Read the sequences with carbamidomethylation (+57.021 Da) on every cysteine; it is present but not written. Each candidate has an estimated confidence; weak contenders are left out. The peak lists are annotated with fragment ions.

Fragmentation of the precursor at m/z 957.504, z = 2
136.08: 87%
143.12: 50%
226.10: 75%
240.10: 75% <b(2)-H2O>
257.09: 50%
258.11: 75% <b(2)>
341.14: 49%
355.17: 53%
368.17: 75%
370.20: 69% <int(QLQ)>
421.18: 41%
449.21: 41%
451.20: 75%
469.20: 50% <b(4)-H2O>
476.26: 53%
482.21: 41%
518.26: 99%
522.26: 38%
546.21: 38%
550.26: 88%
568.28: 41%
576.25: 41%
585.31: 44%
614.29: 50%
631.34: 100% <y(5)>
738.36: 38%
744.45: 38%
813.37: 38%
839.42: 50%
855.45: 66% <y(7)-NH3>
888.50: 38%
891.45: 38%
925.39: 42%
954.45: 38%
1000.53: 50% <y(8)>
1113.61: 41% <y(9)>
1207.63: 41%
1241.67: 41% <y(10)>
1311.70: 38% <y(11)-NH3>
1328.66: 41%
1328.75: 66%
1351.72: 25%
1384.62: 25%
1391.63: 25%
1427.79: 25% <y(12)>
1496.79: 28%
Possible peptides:
  EQQTVSQLQQLLENQK, probability 90%
Modified residues: none; Formula: C80H136N24O30; Monoisotopic mass: 1912.9854 Da; Share of listed intensity explained: 27%; Backbone bonds with an ion: 6 of 15; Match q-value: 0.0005; Source protein: Uveal autoantigen with coiled-coil domains and ankyrin repeats (Uaca, Q8CGB3); Protein's organism: Mus musculus; Precursor neutral mass: 1912.993 Da; Order taken from the database: E1-Q2, Q3-T4, V5-S6, Q9-L11, L12-K16

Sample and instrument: The sample was obtained from Mus musculus. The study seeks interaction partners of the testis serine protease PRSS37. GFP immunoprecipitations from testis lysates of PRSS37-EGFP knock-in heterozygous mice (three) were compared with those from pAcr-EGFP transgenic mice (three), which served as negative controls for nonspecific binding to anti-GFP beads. Conditions of this sample: material: testis; genotype: PRSS37-EGFP knock-in heterozygous; extract: anti-GFP immunoprecipitation. The peptides come from proteins digested with trypsin. Run on TripleTOF 5600.